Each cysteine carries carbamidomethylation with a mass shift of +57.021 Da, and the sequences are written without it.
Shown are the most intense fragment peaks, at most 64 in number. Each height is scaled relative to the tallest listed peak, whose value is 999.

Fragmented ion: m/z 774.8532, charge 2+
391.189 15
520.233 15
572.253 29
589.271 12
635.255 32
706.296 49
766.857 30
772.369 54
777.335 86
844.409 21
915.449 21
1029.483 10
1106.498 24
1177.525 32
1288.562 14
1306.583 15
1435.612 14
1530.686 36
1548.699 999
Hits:
1) LEEAEK[Lactyl]AADESER, 0.75
Interpreted peaks:
1548.699	parent
777.335	y(7)
772.369	b(6)
706.296	y(6)
1177.525	y(10)
635.255	y(5)
572.253	b(5)
1106.498	y(9)
391.189	y(3)
1306.583	y(11)
520.233	y(4)
1288.562	y(11)-H2O
1435.612	y(12)
589.271	y(10)++
1029.483	b(9)

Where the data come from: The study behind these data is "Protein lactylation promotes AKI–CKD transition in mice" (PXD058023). Organism: Mus musculus. Sample details: material: kidney. Digestion of the proteins employed trypsin. The mass spectrometer used for acquisition was timsTOF Pro. Processing: isotope clusters collapsed and converted to charge 1; other peaks left as measured.